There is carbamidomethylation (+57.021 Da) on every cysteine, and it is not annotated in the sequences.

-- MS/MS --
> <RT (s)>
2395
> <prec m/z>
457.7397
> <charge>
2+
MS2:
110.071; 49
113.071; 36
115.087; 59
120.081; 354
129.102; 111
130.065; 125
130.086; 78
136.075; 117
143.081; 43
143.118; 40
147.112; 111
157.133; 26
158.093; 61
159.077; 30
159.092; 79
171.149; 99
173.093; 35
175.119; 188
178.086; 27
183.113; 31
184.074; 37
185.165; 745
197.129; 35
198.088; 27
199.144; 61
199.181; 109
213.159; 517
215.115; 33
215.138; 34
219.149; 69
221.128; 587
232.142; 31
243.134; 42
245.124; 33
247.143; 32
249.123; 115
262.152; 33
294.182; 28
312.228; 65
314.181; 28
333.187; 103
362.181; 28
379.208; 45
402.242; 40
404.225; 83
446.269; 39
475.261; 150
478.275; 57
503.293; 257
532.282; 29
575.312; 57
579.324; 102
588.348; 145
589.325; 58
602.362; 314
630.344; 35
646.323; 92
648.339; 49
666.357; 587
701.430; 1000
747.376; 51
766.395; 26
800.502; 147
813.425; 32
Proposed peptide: TFSTVFGR
Certainty: secure, 99%
Modifications: none | Mass error: -1.0 ppm | Cleavages seen: 7 of 7 | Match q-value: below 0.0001 | Organism: Mus musculus | Order not fixed by the main ion series: none
Fragment assignments: 120.081 immonium F, 158.093 y_1-NH3, 175.119 y_1, 215.115 y_2-NH3, 221.128 a_2, 232.142 y_2, 249.123 b_2, 362.181 y_3-NH3, 379.208 y_3, 478.275 y_4, 579.324 y_5, 648.339 y_6-H2O, 666.357 y_6, 813.425 y_7
Probable co-eluting peptide: VFTSWTGGGAAASR, 3+, precursor 456.56. Ions: 247.143 b_2, 262.152 y_2, 333.187 y_3, 404.225 y_4, 475.261 y_5, 532.282 y_6, 646.323 y_8, 747.376 y_9

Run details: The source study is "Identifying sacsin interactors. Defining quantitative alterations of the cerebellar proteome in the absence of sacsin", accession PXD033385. Species in the dataset: Homo sapiens and Mus musculus. Enzymatic digestion was performed using trypsin. Method used for fragmentation: HCD.